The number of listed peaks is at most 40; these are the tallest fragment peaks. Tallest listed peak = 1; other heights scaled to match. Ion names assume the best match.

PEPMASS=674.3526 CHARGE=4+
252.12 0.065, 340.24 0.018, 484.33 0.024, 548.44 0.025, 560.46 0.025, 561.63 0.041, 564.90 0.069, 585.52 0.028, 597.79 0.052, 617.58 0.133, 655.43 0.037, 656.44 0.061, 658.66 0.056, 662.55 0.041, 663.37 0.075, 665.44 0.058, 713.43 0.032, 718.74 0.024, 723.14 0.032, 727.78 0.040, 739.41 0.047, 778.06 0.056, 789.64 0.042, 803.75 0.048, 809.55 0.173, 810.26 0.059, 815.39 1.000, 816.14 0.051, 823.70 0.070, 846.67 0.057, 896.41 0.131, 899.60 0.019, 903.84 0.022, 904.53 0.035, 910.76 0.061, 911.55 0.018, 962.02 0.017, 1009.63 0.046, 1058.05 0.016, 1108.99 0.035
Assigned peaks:
| m/z | ion |
|---|---|
| 252.12 | y2 |
| 778.06 | b16++ |
| 809.55 | b23-NH3+++ or b23-H2O+++ |
| 815.39 | b23+++ |
| 823.70 | y14++ |
| 846.67 | b17++ |
| 896.41 | b18++ |
| 904.53 | y7 |
| 1009.63 | b20++ |
Likeliest peptide: NLTGHGVGLSLHEAPAHVLNYFDPK(+8)
ID confidence: fairly high, 90%
Alternatives: none
Chemical formula: C116[13C]6H184N32[15N]2O35
Calculated monoisotopic mass: 2693.3805 Da
Precursor mass error: +0.3 ppm
Share of listed intensity explained: 55%
Backbone bonds with an ion: 6 of 24
Taxon: Staphylococcus aureus
Precursor neutral mass: 2693.381 Da

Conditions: The material is from Staphylococcus aureus subsp. aureus str. Newman. Conditions of this sample: strain: Newman; material: cells; medium: chemically defined medium without methionine; treatment: methionine addition after methionine deprivation; dose: 10 mM methionine. Protease for the digest: trypsin. The fragment scans are low resolution (about ±0.5 m/z).